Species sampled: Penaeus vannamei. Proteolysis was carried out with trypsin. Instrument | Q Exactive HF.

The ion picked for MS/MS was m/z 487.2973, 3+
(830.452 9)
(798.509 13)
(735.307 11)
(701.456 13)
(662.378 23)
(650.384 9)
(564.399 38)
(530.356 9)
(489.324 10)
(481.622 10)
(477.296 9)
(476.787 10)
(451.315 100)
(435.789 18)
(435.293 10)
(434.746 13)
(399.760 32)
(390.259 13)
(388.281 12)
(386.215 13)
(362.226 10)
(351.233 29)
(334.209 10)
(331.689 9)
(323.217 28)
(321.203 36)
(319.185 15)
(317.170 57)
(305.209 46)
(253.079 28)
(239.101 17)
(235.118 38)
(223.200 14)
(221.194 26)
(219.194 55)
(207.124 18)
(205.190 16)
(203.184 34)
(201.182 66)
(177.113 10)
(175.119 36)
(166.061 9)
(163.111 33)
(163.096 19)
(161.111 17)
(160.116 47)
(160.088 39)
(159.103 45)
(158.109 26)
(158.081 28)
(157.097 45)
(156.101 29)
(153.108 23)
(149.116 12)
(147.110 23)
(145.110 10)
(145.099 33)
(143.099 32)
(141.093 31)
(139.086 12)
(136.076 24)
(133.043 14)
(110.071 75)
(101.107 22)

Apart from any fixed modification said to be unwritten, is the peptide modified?
Yes. On the peptide: an iTRAQ 8-plex tag on K3 and an iTRAQ 8-plex tag on K7.

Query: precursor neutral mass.
The neutral mass is 1458.870 Da, from (m/z − 1.00728) × 3.

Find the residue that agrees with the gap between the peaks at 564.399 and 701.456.
The observed gap, 137.057, agrees with the residue mass of histidine (H), 137.059.

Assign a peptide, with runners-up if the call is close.
NDK(itraq8)PHIK(itraq8)
Estimated confidence: fairly confident, 90%
Alternative assignments: nothing close

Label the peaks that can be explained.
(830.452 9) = unknown
(798.509 13) = y4
(735.307 11) = unknown
(701.456 13) = y3
(662.378 23) = b3
(650.384 9) = unknown
(564.399 38) = y2
(530.356 9) = unknown
(489.324 10) = unknown
(481.622 10) = precursor-17^3
(477.296 9) = unknown
(476.787 10) = unknown
(451.315 100) = y1
(435.789 18) = unknown
(435.293 10) = unknown
(434.746 13) = unknown
(399.760 32) = y4^2
(390.259 13) = unknown
(388.281 12) = unknown
(386.215 13) = unknown
(362.226 10) = unknown
(351.233 29) = y3^2
(334.209 10) = unknown
(331.689 9) = b3^2
(323.217 28) = unknown
(321.203 36) = unknown
(319.185 15) = unknown
(317.170 57) = unknown
(305.209 46) = cleaved tag
(253.079 28) = unknown
(239.101 17) = unknown
(235.118 38) = unknown
(223.200 14) = unknown
(221.194 26) = unknown
(219.194 55) = unknown
(207.124 18) = unknown
(205.190 16) = unknown
(203.184 34) = unknown
(201.182 66) = unknown
(177.113 10) = unknown
(175.119 36) = unknown
(166.061 9) = unknown
(163.111 33) = unknown
(163.096 19) = unknown
(161.111 17) = unknown
(160.116 47) = unknown
(160.088 39) = unknown
(159.103 45) = unknown
(158.109 26) = unknown
(158.081 28) = unknown
(157.097 45) = unknown
(156.101 29) = unknown
(153.108 23) = unknown
(149.116 12) = unknown
(147.110 23) = unknown
(145.110 10) = unknown
(145.099 33) = unknown
(143.099 32) = unknown
(141.093 31) = unknown
(139.086 12) = unknown
(136.076 24) = unknown
(133.043 14) = unknown
(110.071 75) = imm. H
(101.107 22) = unknown

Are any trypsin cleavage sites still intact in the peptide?
No.

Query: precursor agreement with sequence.
The error is -4.6 ppm relative to the theoretical m/z of 487.2996.